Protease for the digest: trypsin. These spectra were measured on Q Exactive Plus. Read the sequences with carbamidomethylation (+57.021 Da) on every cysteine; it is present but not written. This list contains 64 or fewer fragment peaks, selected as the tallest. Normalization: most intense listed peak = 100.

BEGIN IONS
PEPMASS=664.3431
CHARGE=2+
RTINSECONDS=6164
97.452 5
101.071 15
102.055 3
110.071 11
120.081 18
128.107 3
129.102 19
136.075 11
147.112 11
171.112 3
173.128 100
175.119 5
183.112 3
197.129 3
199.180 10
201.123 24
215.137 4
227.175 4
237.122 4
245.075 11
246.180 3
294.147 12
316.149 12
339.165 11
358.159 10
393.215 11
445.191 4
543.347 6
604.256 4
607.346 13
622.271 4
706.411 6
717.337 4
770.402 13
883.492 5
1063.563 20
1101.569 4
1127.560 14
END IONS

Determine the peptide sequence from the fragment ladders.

The precursor's neutral mass is 1326.672 Da, given m/z 664.3431 and charge 2+.

y ladder, read from the C-terminal end, beginning with water plus a proton (19.018):
y1 147.112: +128.094 = K
y2 294.147: +147.035 = M(+15.99)
y3 393.215: +99.068 = V
y5 607.346: +214.131 = tentatively L/I + T, order unknown
y6 770.402: +163.056 = Y
y7 883.492: +113.090 = L/I
y9 1127.560: +244.068 = tentatively D + E, order unknown
Gap from the last y ion to MH+: 200.12 = tentatively L/I + S, or T + V, order unknown

In the b series, reading runs from the N-terminus and begins at a proton (1.007):
b2 201.123: +200.116 = tentatively L/I + S, or T + V, order unknown
b3 316.149: +115.026 = D
b4 445.191: +129.042 = E

The steps fix (200.116 Da)DELY(214.131 Da)VM(+15.99)K, where a mass stands for residues that they leave open. Leu and Ile weigh the same, so both are written L.

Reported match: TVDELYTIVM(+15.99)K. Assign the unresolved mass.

The gap of 200.116 is TV, calculated 200.116.
The gap of 214.131 is TI, calculated 214.132.
Its calculated mass is 1326.674 Da, and the precursor gives 1326.672.

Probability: 0.99
Interpreted peaks: {"y1+": 147.112, "y2+": 294.147, "y3+": 393.215, "y5+": 607.346, "y6+": 770.402, "y7+": 883.492, "y9+": 1127.560, "b2+": 201.123, "b3+": 316.149, "b4+": 445.191, "y1-H2O+": 129.102, "y5-CH4SO+": 543.347, "y6-CH4SO+": 706.411, "y9-CH4SO+": 1063.563, "b2-H2O+": 183.112, "a2+": 173.128, "int(TI-H2O)": 197.129, "int(TI)": 215.137, "int(DE)": 245.075, "int(DEL)": 358.159, "imm(E)": 102.055, "imm(Y)": 136.075}